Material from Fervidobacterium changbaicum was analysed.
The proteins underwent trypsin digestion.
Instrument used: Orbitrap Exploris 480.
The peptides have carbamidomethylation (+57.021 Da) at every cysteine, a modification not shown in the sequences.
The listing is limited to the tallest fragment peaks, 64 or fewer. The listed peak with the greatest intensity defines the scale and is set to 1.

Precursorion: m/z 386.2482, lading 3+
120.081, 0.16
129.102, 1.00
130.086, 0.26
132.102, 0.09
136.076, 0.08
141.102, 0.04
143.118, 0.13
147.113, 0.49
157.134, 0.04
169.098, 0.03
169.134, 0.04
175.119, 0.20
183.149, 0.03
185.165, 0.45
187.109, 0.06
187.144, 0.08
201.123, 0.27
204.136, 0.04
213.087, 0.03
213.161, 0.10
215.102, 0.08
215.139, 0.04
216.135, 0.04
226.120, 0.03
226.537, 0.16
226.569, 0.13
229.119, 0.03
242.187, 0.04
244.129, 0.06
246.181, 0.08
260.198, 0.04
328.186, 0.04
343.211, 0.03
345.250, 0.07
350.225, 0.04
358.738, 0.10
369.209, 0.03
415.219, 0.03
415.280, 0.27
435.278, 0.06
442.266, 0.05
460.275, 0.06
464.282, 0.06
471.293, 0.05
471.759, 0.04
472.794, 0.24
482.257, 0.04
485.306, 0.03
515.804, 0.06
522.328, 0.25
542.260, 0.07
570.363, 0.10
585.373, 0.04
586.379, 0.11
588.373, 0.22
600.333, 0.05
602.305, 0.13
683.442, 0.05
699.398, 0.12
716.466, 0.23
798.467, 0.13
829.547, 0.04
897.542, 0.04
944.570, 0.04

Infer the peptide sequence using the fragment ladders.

In neutral form, the 3+ precursor at m/z 386.2482 has a mass of 1155.723 Da.

y ladder as read from the C-terminus, with water plus a proton (19.018) as the base:
y1 147.113: +128.095 = K
y2 246.181: +99.068 = V
y3 345.250: +99.069 = V
y4 460.275: +115.025 = D
y5 588.373: +128.098 = K
y6 716.466: +128.093 = K
y7 829.547: +113.081 = L/I
y8 944.570: +115.023 = D
Last y ion to whole peptide (MH+): 212.16 = perhaps L/I + V (order unknown)

b series from the N-terminal end, starting value H+ (1.007):
b2 213.161: +212.154 = perhaps L/I + V (order unknown)
b3 328.186: +115.025 = D

Partial sequence: [212.154]DLKKDVVK. Each L may be isoleucine.

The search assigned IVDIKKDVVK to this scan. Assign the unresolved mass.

212.154 Da is IV, whose residues add up to 212.152.
The whole peptide comes to 1155.723 Da, against 1155.723 measured.

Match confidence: very strong
Ion assignments: [(129.102, "y1-H2O"), (130.086, "y1-NH3"), (147.113, "y1"), (185.165, "a2"), (187.109, "int(VD-CO)"), (201.123, "int(DI-CO)"), (213.161, "b2"), (215.102, "int(VD)"), (216.135, "int(KD-CO)"), (229.119, "int(DI)"), (242.187, "int(IK)"), (244.129, "int(KD)"), (246.181, "y2"), (328.186, "b3"), (345.250, "y3"), (350.225, "y6-NH3 2+"), (358.738, "y6 2+"), (415.280, "y7 2+"), (442.266, "y4-H2O"), (460.275, "y4"), (464.282, "y8-NH3 2+"), (471.293, "int(KKDV)"), (472.794, "y8 2+"), (485.306, "int(DIKK)"), (522.328, "y9 2+"), (570.363, "y5-H2O"), (588.373, "y5"), (716.466, "y6"), (829.547, "y7"), (944.570, "y8")]